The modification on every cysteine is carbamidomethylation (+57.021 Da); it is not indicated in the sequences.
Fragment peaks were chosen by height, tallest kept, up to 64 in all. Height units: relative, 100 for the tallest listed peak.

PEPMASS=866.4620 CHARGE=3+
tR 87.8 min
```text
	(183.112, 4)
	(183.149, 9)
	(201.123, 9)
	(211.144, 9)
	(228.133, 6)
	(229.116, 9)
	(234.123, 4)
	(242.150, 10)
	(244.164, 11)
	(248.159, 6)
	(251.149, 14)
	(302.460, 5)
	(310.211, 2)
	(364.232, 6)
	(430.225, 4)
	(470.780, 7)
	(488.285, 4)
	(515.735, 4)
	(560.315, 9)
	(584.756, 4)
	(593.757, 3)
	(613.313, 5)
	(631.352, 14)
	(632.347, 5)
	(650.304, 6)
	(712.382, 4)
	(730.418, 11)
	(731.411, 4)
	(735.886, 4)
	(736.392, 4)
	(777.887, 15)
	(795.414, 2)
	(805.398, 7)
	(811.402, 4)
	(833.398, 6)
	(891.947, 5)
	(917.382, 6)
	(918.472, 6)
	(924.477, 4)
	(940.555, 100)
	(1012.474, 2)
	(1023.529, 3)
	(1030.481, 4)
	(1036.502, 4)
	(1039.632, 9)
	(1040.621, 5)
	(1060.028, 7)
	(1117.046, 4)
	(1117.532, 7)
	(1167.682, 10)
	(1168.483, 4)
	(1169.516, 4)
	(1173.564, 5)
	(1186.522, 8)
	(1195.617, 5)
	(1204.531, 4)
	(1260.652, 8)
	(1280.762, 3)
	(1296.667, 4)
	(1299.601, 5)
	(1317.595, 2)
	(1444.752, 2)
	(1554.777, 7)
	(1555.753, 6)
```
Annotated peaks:
560.32,y5
631.35,y6 +A
730.42,y7 +V
940.56,y9 +PL
470.78,y9^2+
1039.63,y10 +V
1167.68,y11 +Q
1280.76,y12 +L
430.23,b4
917.38,b8
1204.53,b11 +LSS
1186.52,b11-H2O
1299.60,b12-H2O
183.11,int SI-H2O
183.15,int PL-CO
201.12,int SI
211.14,int PL
228.13,int QV
242.15,int IQ
310.21,int VPL
Proposed sequence: TSIQDQDELSSLLQVPLVAGTINR, 90%
Mods: none; Chemical formula: C111H189N31O40; Error: -2.6 ppm; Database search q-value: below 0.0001; Protein's organism: Nasonia vitripennis; Observed mass: 2596.364 Da; Order not fixed by the main ion series: T1-Q4, D5-E8, L9-S11, P16-L17, G20-R24

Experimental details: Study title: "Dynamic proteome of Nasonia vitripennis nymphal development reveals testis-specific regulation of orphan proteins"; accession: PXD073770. The sample was obtained from Nasonia vitripennis. Proteolytic enzyme: trypsin. For these measurements the instrument was Q Exactive HF.